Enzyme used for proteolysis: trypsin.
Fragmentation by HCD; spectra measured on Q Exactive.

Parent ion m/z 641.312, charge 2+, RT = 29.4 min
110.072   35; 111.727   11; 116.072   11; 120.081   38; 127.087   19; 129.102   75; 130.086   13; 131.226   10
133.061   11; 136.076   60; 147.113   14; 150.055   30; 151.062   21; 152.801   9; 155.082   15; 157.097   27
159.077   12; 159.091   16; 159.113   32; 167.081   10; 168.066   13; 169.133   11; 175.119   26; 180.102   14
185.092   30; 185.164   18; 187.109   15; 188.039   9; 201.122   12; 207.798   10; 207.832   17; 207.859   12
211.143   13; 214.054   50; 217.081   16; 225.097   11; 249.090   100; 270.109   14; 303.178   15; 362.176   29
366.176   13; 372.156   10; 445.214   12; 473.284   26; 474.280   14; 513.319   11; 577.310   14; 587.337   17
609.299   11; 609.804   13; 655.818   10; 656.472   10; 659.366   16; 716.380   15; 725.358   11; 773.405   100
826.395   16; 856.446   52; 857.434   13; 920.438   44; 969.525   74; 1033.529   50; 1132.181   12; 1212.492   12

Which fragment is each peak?
175.119 y1 +R | 303.178 y2 +Q | 473.284 y4 +GI | 659.366 y5 +W | 716.380 y6 +G | 773.405 y7 +G | 920.438 y8 +M(ox) | 1033.529 y9 +I | 249.090 b2 +TM(ox) | 362.176 b3 +I | 856.446 y8-CH4SO | 969.525 y9-CH4SO | 185.092 b2-CH4SO | 445.214 b4-CH4SO | 159.091 Imm-W

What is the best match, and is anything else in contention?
{"TM(ox)IM(ox)GGWGIQR": "99%"}

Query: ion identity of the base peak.
Assignment for m/z 249.090: b2, i.e. the first 2 residues (TM), charge 1+.

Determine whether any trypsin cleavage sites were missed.
No, none.